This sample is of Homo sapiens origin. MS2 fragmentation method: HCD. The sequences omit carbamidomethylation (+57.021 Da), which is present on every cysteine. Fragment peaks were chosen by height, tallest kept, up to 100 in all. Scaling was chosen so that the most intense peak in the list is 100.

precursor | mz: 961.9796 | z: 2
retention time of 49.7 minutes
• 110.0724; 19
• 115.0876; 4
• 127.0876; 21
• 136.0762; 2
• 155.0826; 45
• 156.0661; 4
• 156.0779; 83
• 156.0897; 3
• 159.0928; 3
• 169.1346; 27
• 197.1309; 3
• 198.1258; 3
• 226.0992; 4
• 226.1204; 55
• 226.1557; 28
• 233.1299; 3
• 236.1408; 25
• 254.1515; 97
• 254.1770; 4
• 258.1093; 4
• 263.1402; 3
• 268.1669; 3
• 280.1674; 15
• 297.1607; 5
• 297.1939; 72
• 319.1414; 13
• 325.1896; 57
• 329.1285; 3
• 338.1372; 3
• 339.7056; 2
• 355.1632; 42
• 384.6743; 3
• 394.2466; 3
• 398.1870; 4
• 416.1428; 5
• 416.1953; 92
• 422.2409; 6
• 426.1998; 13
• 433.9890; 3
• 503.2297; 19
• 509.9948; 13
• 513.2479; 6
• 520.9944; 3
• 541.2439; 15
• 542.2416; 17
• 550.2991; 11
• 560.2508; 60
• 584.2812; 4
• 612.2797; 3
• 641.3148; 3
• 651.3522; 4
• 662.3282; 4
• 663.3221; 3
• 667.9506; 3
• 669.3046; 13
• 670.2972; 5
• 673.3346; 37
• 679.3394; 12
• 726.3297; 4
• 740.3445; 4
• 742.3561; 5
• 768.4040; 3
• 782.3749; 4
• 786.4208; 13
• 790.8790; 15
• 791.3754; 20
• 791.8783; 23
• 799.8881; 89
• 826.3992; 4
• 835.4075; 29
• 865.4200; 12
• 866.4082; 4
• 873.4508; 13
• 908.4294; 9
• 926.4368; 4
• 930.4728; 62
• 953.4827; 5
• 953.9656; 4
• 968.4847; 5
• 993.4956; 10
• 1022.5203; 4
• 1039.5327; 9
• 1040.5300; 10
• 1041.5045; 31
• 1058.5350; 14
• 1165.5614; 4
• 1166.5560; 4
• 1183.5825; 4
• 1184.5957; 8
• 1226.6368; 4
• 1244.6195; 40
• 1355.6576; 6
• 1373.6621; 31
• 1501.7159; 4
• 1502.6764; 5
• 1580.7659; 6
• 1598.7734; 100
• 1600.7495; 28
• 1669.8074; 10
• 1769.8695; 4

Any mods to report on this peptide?
Negative.

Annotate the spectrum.
110.0724	imm(H)
127.0876	a2
136.0762	imm(Y)
155.0826	b2
156.0779	y1
159.0928	imm(W)
169.1346	internal PV-CO
197.1309	internal PV
198.1258	internal PQ-CO
226.1204	internal PQ
226.1557	a3
236.1408	b3-H2O
254.1515	b3
258.1093	internal QE
268.1669	internal PVA
297.1939	a4
319.1414	y2
325.1896	b4
355.1632	internal PQE
394.2466	a5
398.1870	y3-H2O
416.1953	y3
422.2409	b5
426.1998	internal APQE
503.2297	y4
541.2439	internal PQEW
542.2416	y5-H2O
550.2991	b6
560.2508	y5
651.3522	a7
669.3046	internal PQEWQ
673.3346	y6
679.3394	b7
726.3297	internal PQEWQG
742.3561	y13-H2O++
768.4040	y7-H2O
786.4208	y7
790.8790	y14-H2O++
791.3754	y14-NH3++
791.8783	y14-NH3++ 13C
799.8881	y14++
826.3992	y15-H2O++
835.4075	y15++
865.4200	b8
873.4508	y8
930.4728	y9
993.4956	b9
1040.5300	y10-H2O
1041.5045	y10-NH3
1058.5350	y10
1244.6195	y11
1355.6576	y12-H2O
1373.6621	y12
1501.7159	y13
1580.7659	y14-H2O
1598.7734	y14
1669.8074	y15

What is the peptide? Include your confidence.
GPVAPQEWQGSLLGSPYH
Conf.: 99%